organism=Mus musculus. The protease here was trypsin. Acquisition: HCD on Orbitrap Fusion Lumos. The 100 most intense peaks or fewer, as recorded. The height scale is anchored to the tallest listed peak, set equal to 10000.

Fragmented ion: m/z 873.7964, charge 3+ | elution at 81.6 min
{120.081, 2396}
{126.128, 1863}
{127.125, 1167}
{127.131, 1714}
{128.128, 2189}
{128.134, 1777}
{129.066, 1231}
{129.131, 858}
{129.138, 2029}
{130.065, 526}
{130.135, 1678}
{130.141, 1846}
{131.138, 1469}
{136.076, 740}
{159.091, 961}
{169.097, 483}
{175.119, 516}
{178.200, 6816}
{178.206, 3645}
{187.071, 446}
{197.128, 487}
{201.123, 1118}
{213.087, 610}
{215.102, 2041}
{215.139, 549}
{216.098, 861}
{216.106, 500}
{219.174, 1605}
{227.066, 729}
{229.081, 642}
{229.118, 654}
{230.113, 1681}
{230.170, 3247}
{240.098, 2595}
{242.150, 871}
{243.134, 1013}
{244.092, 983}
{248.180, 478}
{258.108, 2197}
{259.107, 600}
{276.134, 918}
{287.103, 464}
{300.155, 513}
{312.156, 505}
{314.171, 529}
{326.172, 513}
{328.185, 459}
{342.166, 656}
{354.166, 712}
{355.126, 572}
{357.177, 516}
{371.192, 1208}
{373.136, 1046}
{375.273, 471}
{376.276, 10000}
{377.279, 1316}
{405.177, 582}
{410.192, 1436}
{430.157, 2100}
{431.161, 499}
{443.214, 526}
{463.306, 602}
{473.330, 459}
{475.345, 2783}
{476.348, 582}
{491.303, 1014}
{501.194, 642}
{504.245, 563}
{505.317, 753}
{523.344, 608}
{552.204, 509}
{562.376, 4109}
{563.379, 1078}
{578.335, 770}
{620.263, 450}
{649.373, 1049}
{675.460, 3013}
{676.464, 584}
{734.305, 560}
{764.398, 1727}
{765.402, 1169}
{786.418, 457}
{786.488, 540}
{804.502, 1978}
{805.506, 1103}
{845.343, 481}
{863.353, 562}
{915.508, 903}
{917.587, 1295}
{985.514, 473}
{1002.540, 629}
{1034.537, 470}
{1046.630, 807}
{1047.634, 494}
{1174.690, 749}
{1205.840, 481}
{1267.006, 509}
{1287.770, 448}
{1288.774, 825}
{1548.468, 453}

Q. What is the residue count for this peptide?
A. The peptide is 21 residues long.

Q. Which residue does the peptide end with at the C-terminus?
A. Lysine [K].

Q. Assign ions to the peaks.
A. 376.276 [y1], 475.345 [y2], 562.376 [y3], 675.460 [y4], 804.502 [y5], 917.587 [y6], 1046.630 [y7], 1174.690 [y8], 1287.770 [y9], 258.108 [b2], 373.136 [b3], 430.157 [b4], 501.194 [b5], 863.353 [b8], 786.488 [y5-H2O], 240.098 [b2-H2O], 355.126 [b3-H2O], 845.343 [b8-H2O], 230.113 [a2], 216.098 [GAS internal], 244.092 [DGA internal], 357.177 [QEV internal], 371.192 [LQE internal], 405.177 [FQE internal], 504.245 [FQEV internal], 120.081 [imm F], 230.170 [intact tag], 126.128 [reporter], 127.125 [reporter], 127.131 [reporter], 128.128 [reporter], 128.134 [reporter], 129.131 [reporter], 129.138 [reporter], 130.135 [reporter], 130.141 [reporter], 131.138 [reporter], 377.279 [y1+i], 431.161 [b4+i], 476.348 [y2+i], 563.379 [y3+i], 676.464 [y4+i], 805.506 [y5+i], 1047.634 [y7+i]

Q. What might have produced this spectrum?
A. (ac)-SQDGASQFQEVILQELELSVK(tmt)
Probability correct: 0.99

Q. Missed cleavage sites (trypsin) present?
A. Zero.

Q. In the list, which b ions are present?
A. b2, b3, b4, b5 and b8.

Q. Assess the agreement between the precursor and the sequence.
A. We calculate m/z 873.7953, so the error is +1.2 ppm.

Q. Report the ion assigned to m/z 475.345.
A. m/z: 475.345 | Ion: y2 | Description: the last 2 residues (VK), charge 1+